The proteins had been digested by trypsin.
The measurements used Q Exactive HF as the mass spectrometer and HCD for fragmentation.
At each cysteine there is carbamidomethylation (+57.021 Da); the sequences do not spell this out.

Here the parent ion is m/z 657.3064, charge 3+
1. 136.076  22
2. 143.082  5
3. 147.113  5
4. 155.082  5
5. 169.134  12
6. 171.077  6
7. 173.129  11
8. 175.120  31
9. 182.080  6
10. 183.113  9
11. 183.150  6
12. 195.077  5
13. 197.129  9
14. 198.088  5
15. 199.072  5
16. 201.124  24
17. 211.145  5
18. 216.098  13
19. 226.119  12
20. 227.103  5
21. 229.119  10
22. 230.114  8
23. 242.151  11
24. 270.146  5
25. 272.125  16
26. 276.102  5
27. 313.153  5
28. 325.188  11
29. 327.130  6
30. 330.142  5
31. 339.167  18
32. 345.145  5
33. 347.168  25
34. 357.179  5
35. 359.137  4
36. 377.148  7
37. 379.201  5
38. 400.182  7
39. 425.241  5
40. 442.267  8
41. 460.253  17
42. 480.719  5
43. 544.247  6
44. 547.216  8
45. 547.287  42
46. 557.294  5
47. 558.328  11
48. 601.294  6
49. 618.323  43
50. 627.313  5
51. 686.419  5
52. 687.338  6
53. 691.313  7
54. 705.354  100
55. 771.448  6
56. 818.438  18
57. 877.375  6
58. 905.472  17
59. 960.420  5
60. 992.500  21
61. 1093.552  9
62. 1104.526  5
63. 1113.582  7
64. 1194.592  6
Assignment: (carb)-DIQM(ox)TQTTSSLSASLGDR
Reliability: leaning, 80%
Not ruled out: none close
Neutral mass: 1968.897 Da
Fragment annotation:
175.120  y1
347.168  y3
460.253  y4
547.287  y5
618.323  y6
705.354  y7
818.438  y8
905.472  y9
992.500  y10
1093.552  y11
1194.592  y12
272.125  b2
400.182  b3
547.216  b4
877.375  b7
330.142  y3-NH3
601.294  y6-NH3
687.338  y7-H2O
960.420  b8-H2O
173.129  int SL-CO
183.113  int SL-H2O
201.124  int SL
230.114  int TQ
242.151  int IQ
276.102  int QM(ox)
359.137  int QM(ox)T-H2O
377.148  int QM(ox)T